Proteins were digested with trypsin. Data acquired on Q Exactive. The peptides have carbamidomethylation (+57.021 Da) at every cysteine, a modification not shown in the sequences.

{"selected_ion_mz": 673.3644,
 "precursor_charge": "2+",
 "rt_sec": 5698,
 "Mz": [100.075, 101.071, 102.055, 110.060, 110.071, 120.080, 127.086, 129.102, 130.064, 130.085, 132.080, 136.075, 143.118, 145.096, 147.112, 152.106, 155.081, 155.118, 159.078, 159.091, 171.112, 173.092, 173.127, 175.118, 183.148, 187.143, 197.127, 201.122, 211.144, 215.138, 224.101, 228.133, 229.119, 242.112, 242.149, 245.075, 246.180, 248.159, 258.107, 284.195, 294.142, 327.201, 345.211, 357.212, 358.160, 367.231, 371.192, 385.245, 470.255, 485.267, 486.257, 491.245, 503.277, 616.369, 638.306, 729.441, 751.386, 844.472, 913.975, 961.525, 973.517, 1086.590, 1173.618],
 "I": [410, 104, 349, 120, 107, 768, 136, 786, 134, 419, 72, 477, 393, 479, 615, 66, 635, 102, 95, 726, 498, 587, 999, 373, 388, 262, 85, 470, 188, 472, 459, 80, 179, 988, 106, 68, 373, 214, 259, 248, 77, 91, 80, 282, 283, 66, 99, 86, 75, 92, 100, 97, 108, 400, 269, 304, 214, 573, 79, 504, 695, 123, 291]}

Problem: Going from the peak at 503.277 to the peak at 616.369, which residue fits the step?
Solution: Gap of 113.092 observed, consistent with residue mass 113.084 for leucine or isoleucine (L/I).

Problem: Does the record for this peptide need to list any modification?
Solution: No, nothing to report.

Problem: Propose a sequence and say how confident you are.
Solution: ATSLEDLLQEVK [0.99]

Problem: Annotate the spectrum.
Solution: 101.071 is imm(Q) | 102.055 is imm(E) | 129.102 is y1-H2O | 130.085 is y1-NH3 | 145.096 is a2 | 147.112 is y1 | 155.081 is b2-H2O | 173.092 is b2 | 242.112 is b3-H2O | 246.180 is y2 | 357.212 is y3-H2O | 358.160 is LED internal | 371.192 is LQE internal | 470.255 is DLLQ internal | 485.267 is y4-H2O | 486.257 is y4-NH3 | 503.277 is y4 | 616.369 is y5 | 729.441 is y6 | 844.472 is y7 | 973.517 is y8 | 1086.590 is y9 | 1173.618 is y10

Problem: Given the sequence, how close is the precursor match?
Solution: Calculated m/z: 673.3641; error: +0.4 ppm.